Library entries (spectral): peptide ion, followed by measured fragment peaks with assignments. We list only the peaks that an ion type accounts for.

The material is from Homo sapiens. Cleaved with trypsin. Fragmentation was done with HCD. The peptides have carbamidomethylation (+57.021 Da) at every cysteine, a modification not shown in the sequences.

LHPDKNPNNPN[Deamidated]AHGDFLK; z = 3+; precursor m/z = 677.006
110.0726 = 120 immonium H | 129.1029 = 71 y1-H2O |
130.0870 = 16 y1-NH3 | 147.1140 = 23 y1 |
212.1052 = 19 int NP | 213.0885 = 15 int PD |
223.1572 = 197 a2 | 251.1523 = 1000 b2 |
260.1980 = 17 y2 | 341.1853 = 120 int PDK |
394.2097 = 65 y7(2+) | 407.2697 = 73 y3 |
455.2276 = 214 int PDKN | 500.2508 = 81 y9(2+) |
579.3168 = 68 y5 | 662.8264 = 20 y12(2+) |
663.3238 = 21 y12(2+) isotope | 716.3755 = 31 y6 |
783.8871 = 70 y14(2+) | 787.4153 = 160 y7 |
889.9335 = 511 y16(2+) | 902.4451 = 65 y8 |
981.4828 = 28 y9-H2O | 999.4952 = 236 y9 |
1324.6398 = 125 y12
Reliability: confident, 99%